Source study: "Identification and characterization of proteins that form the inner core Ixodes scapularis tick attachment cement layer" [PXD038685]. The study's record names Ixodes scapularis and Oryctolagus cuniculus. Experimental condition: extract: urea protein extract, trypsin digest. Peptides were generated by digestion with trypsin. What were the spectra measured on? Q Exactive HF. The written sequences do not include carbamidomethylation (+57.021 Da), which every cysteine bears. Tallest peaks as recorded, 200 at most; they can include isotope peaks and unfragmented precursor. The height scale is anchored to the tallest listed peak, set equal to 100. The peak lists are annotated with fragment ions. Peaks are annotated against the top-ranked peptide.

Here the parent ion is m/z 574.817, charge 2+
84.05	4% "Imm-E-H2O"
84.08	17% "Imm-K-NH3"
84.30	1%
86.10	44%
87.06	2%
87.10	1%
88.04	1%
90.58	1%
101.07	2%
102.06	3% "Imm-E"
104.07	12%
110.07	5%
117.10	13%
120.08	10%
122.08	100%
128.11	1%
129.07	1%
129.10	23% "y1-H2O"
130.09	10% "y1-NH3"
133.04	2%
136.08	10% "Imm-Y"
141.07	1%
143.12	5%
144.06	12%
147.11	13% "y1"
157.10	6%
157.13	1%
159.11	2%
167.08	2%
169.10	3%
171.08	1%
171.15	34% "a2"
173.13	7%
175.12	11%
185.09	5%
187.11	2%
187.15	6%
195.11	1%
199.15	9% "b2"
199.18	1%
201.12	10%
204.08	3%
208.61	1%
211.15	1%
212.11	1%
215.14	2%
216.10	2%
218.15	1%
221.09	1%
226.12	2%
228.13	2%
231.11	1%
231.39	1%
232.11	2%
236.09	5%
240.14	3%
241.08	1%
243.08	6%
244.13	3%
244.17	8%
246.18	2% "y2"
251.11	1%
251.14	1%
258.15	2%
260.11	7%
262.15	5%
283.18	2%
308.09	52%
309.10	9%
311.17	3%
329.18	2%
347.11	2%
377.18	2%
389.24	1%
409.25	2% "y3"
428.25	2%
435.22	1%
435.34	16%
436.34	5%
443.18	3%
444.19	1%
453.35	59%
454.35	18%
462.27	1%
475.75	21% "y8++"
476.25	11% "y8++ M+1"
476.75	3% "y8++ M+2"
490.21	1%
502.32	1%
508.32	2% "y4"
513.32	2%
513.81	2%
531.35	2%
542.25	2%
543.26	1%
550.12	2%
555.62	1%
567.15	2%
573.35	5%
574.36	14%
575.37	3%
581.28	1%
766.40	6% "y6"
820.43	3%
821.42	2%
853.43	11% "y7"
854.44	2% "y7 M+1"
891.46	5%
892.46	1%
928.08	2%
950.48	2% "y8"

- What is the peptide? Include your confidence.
  VVPSEEVYVK
Probability correct: 0.99